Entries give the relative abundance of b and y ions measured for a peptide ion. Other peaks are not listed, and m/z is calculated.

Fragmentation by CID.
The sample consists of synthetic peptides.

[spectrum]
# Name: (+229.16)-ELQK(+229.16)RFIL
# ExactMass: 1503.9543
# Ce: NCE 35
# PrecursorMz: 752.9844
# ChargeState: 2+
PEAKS
359.213, int 9 b1;
453.310, int 1 y5^2;
472.297, int 6 b2;
479.310, int 5 b4^2;
517.340, int 5 y6^2;
548.355, int 8 y4;
557.361, int 21 b5^2;
573.882, int 48 y7^2;
600.355, int 13 b3;
630.895, int 44 b6^2;
687.437, int 100 b7^2;
905.613, int 9 y5;
957.613, int 4 b4;
1033.672, int 6 y6;
1146.756, int 12 y7

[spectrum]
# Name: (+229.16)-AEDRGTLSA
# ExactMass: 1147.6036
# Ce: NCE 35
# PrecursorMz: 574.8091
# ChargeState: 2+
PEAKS
177.087, int 6 y2;
290.171, int 2 y3;
301.207, int 11 b1;
351.193, int 25 b4^2;
360.188, int 2 y7^2;
379.703, int 6 b5^2;
391.219, int 3 y4;
430.250, int 55 b2;
448.240, int 7 y5;
486.769, int 29 b7^2;
530.285, int 80 b8^2;
545.277, int 100 b3;
604.341, int 70 y6;
701.378, int 9 b4;
719.368, int 40 y7;
848.411, int 12 y8;
859.447, int 2 b6;
972.531, int 4 b7

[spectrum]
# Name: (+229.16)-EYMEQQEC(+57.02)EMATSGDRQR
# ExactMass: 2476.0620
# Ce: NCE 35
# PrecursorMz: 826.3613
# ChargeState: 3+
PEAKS
230.143, int 7 y3^2;
303.178, int 14 y2;
316.167, int 5 y5^2;
359.213, int 36 b1;
359.683, int 5 y6^2;
410.207, int 7 y7^2;
445.726, int 9 y8^2;
459.279, int 25 y3;
511.246, int 36 y9^2;
522.276, int 27 b2;
575.767, int 9 y10^2;
631.327, int 7 y5;
653.317, int 55 b3;
655.782, int 41 y11^2;
718.359, int 9 y6;
720.304, int 11 y12^2;
782.359, int 100 b4;
784.333, int 27 y13^2;
848.362, int 36 y14^2;
890.444, int 2 y8;
910.418, int 52 b5;
912.884, int 11 y15^2;
978.404, int 20 y16^2;
1021.484, int 27 y9;
1038.476, int 41 b6;
1059.936, int 75 y17^2;
1087.953, int 27 b16^2;
1150.527, int 25 y10;
1151.982, int 57 b17^2;
1167.519, int 52 b7;
1310.558, int 5 y11;
1327.550, int 5 b8;
1456.592, int 23 b9;
1587.633, int 5 b10;
1658.670, int 5 b11